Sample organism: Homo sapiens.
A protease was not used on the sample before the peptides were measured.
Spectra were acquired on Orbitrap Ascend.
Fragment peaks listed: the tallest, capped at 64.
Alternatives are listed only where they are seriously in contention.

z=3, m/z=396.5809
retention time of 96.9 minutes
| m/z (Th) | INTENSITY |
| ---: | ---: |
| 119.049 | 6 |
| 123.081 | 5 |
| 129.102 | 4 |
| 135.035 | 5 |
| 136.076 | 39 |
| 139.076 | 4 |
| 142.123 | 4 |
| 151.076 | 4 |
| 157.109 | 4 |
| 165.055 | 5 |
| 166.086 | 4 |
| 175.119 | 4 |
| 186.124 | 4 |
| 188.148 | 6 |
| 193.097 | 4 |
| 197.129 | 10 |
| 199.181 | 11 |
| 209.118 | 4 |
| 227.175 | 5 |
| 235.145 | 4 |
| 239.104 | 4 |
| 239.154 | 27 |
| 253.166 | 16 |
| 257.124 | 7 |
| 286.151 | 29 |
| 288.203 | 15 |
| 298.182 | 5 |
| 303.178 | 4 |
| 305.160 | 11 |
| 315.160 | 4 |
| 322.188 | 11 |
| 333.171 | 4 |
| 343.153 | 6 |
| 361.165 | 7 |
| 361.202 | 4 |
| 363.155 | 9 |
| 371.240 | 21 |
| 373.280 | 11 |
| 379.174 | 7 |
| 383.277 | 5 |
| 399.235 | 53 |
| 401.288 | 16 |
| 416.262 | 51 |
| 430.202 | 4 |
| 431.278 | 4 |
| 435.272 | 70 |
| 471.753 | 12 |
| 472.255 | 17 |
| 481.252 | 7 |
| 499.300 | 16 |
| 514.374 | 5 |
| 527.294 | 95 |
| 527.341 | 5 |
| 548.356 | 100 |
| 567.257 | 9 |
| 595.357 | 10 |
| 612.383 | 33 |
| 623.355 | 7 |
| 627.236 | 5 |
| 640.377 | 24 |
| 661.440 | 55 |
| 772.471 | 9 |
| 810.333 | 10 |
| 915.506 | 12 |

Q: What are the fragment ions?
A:
mz,ion
166.09,y1
322.19,y2
435.27,y3
548.36,y4
661.44,y5
286.15,b2
399.24,b3
527.29,b4
640.38,b5
305.16,y2-NH3
772.47,y6-NH3
623.36,b5-NH3
371.24,a3
499.30,a4
612.38,a5
199.18,int. IL-CO
227.18,int. IL
383.28,int. LLR

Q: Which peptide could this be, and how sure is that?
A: REIQILLRF [near certain]

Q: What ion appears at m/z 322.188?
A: For m/z 322.188, the assignment is y2: the last 2 residues (RF), charge 1+.